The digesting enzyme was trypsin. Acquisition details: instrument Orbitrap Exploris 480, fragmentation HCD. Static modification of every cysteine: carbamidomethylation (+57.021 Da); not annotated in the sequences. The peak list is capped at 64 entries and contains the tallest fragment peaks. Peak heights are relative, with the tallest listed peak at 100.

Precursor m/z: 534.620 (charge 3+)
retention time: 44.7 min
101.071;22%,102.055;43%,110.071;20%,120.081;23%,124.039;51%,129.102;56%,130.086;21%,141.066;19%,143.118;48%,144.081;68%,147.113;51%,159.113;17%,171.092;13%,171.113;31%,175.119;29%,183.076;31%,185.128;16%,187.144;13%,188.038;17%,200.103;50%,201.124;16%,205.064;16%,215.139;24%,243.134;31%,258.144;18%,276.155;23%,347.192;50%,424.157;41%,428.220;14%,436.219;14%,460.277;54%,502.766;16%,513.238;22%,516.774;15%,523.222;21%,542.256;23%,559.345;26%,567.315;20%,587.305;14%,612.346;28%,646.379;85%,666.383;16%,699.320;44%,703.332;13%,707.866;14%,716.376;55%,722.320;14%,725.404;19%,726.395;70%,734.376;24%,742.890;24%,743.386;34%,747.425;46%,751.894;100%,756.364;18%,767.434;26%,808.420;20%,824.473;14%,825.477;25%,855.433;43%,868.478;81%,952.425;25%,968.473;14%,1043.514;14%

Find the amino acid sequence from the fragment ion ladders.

The 3+ precursor at m/z 534.620 corresponds to a neutral mass of 1600.838 Da.

The y-ion series, read from the C-terminus, with a start of 19.018 (water plus a proton):
y1 147.113: +128.095 = K
y2 276.155: +129.042 = E
y3 347.192: +71.037 = A
y4 460.277: +113.085 = L/I
y5 559.345: +99.068 = V
y6 646.379: +87.034 = S
y7 747.425: +101.046 = T
Gap between the last y ion and the whole peptide (MH+): 854.42 = an unresolved gap

b series (read from the N-terminus; start 1.007, a proton):
b2 171.113: +170.106 = a gap that may be A + V, or G + L/I (this step gives no order)
b 612.346: +441.233 = an unresolved gap
b 726.395: +114.049 = N
b 855.433: +129.038 = E
b 1043.514: +188.081 = a gap that may be G + M, or S + T (this step gives no order)

Partial sequence: [gap 170.106][gap 441.233]NETSVLAEK. Read L as L or I.

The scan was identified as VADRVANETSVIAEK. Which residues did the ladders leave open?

VA accounts for the 170.106 gap (calc. 170.106).
DRVA accounts for the 441.233 gap (calc. 441.234).
Calculated mass 1600.842 Da; observed 1600.838 Da.

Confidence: firm, 99%
Matched peaks: 147.113 y1; 276.155 y2; 347.192 y3; 460.277 y4; 559.345 y5; 646.379 y6; 747.425 y7; 716.376 y13²⁺; 751.894 y14²⁺; 171.113 b2; 612.346 b6; 726.395 b7; 855.433 b8; 428.220 b8²⁺; 1043.514 b10; 129.102 y1-H2O; 130.086 y1-NH3; 707.866 y13-NH3²⁺; 742.890 y14-H2O²⁺; 743.386 y14-NH3²⁺; 143.118 a2; 258.144 a3; 185.128 internal IA; 102.055 imm(E)